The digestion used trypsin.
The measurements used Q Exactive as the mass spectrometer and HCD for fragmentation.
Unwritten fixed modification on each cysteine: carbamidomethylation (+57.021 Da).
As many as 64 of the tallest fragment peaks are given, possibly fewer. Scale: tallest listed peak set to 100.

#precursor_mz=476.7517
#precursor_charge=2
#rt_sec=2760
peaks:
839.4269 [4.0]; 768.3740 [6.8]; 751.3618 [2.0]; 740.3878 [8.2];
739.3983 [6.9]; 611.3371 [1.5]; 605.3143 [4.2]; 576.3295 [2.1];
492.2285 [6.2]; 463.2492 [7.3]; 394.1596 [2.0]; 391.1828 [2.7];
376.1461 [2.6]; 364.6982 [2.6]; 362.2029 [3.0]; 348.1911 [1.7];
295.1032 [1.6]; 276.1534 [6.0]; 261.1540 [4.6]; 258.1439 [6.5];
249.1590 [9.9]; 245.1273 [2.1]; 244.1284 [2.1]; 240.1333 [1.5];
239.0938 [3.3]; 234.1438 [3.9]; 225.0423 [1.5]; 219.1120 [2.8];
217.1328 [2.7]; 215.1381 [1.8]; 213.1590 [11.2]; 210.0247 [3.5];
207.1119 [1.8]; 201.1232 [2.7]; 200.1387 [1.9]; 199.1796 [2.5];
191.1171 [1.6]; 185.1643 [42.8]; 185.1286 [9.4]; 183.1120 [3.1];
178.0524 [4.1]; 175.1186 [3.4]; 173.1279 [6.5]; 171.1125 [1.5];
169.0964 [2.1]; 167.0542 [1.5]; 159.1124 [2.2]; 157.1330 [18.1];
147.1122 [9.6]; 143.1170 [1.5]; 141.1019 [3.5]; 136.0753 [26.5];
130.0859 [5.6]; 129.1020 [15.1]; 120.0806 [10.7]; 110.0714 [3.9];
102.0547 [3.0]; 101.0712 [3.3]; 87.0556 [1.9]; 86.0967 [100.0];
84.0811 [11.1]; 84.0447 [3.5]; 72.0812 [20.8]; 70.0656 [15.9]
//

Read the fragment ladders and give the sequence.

Neutral precursor mass: 951.489 Da, from m/z 476.7517 at charge 2+.

y series from the C-terminal end, starting value H2O + H+ (19.018):
y1 147.1122: +128.0944 = K
y2 276.1534: +129.0412 = E
y3 391.1828: +115.0294 = D
y4 492.2285: +101.0457 = T
y5 605.3143: +113.0858 = L/I
y6 768.3740: +163.0597 = Y
y7 839.4269: +71.0529 = A
Last y -> MH+ (whole peptide): 113.07 = L/I

b series, N-terminal residue first, counted from a proton (1.007):
b2 185.1286: +184.1213 = possibly A + L/I
b3 348.1911: +163.0625 = Y

Result: LAYLTDEK, 951.491 Da (calculated). Caveat: nothing in these steps tells L from I.

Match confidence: 99%
Fragment assignments:
- E-H2O immonium, 84.0447
- K-NH3 immonium, 84.0811
- L/I immonium, 86.0967
- E immonium, 102.0547
- y1-H2O, 129.1020
- y1-NH3, 130.0859
- Y immonium, 136.0753
- y1, 147.1122
- a2, 157.1330
- b2, 185.1286
- internal LT, 215.1381
- y2-H2O, 258.1439
- y2, 276.1534
- b3, 348.1911
- y3, 391.1828
- y4, 492.2285
- y5, 605.3143
- y6-NH3, 751.3618
- y6, 768.3740
- y7, 839.4269